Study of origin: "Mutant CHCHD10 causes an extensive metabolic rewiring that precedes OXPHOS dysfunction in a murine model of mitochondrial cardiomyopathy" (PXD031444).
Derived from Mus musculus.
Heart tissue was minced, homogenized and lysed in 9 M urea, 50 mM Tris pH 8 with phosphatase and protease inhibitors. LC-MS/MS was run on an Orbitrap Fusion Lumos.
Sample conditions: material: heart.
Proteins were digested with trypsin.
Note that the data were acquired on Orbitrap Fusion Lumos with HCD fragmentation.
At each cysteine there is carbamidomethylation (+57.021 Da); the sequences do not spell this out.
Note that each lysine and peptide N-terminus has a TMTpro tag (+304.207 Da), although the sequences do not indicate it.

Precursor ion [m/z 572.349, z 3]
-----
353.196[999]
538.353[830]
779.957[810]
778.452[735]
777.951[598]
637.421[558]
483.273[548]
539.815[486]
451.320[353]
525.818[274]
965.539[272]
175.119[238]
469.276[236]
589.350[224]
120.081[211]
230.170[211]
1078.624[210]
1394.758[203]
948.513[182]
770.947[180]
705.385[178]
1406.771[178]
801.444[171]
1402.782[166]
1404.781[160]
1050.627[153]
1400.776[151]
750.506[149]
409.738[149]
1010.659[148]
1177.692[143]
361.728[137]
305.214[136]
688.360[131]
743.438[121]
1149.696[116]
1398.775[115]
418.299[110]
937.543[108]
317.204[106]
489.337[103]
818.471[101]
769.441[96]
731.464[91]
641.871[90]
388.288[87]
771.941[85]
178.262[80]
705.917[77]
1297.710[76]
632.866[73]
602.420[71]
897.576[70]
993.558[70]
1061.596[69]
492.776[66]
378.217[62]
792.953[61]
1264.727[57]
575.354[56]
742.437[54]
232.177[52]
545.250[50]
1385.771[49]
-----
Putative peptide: REDLFIVSK (confidence 99%)
PTMs: only the fixed ones
Chemical formula: C66[13C]14H133N15[15N]4O21
Calculated mass: 1714.0275 Da
Share of listed intensity explained: 53%
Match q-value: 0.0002
Precursor neutral mass: 1714.025 Da
Stretches of unproven order: R1-D3
Matched peaks: 120.081 [imm F] | 305.214 [intact tag] | 353.196 [b3++] | 409.738 [b4++] | 451.320 [y1] | 483.273 [b5++] | 538.353 [y2] | 539.815 [b6++] | 589.350 [b7++] | 632.866 [b8++] | 637.421 [y3] | 688.360 [b3-NH3] | 705.385 [b3] | 750.506 [y4] | 801.444 [b4-NH3] | 818.471 [b4] | 897.576 [y5] | 937.543 [a5] | 948.513 [b5-NH3] | 965.539 [b5] | 1010.659 [y6] | 1050.627 [a6] | 1061.596 [b6-NH3] | 1078.624 [b6] | 1149.696 [a7] | 1177.692 [b7] | 1264.727 [b8]